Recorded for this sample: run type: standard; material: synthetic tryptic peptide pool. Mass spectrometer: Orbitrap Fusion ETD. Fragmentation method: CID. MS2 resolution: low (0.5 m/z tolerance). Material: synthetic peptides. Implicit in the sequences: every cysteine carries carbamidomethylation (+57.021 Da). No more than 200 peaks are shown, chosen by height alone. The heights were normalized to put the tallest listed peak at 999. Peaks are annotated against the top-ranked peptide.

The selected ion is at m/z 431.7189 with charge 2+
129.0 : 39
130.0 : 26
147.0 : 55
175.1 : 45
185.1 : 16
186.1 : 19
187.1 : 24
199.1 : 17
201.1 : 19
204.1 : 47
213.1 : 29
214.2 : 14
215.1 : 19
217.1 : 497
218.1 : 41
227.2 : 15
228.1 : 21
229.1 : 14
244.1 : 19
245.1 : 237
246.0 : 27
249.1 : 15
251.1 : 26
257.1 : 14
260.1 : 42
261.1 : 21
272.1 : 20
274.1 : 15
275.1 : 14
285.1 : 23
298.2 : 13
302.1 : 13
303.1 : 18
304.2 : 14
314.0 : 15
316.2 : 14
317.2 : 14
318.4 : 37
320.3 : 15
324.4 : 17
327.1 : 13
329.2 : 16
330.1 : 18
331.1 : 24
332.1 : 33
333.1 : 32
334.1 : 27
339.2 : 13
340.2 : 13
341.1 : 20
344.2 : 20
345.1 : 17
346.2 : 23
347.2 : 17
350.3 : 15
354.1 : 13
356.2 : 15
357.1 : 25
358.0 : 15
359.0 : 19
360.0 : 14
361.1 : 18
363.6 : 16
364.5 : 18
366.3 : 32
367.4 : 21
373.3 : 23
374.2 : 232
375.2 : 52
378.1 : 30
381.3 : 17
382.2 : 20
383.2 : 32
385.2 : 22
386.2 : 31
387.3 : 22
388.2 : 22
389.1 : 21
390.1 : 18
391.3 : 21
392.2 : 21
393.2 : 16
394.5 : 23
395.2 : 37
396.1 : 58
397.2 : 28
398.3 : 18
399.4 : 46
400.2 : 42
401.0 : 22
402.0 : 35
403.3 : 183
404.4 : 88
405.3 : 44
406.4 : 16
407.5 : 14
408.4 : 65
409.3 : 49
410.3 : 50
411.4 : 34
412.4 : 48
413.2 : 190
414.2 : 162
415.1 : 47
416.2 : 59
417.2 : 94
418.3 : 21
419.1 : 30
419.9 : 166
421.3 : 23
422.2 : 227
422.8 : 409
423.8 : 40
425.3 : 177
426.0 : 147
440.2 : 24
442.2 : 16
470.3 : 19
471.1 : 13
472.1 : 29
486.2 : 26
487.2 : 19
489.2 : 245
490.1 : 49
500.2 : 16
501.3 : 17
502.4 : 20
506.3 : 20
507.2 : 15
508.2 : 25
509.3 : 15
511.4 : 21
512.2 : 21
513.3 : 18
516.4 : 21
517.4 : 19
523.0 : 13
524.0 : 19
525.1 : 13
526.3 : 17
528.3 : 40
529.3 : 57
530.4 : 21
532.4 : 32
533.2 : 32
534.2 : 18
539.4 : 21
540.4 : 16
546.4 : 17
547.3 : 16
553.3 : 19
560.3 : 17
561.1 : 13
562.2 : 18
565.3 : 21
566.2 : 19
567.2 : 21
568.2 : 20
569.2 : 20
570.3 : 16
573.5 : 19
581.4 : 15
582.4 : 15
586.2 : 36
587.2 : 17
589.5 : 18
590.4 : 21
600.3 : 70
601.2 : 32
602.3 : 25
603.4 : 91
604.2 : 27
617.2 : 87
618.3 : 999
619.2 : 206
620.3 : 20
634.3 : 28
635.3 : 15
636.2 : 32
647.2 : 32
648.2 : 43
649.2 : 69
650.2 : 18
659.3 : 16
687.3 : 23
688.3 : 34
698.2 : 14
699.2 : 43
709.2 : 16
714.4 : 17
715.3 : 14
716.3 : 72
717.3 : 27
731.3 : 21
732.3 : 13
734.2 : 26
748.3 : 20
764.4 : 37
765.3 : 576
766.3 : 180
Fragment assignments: 147.0 y_1 +K; 260.1 y_2 +I; 618.3 y_5 +EDN; 765.3 y_6 +F; 245.1 b_2 +PF; 716.3 b_6; 600.3 y_5-18; 586.2 b_5-17; 217.1 a_2; 374.2 b_3 or y_3; 489.2 y_4 or b_4; 422.8 p-18^2+; 587.2 b_5-17 isotope; 619.2 y_5 isotope; 717.3 b_6 isotope; 766.3 y_6 isotope
Interpretation: PFEDNIK
How sure: confident, 99%
Other possibilities: none close
PTMs: none; Elemental formula: C39H59N9O13; Monoisotopic mass: 861.4232 Da; Mass error: +0.0 ppm; Share of listed intensity explained: 40%; Backbone bonds with an ion: 4 of 6; Peptide ends: one end was not made by the enzyme; Order not shown by the fragments: E3-N5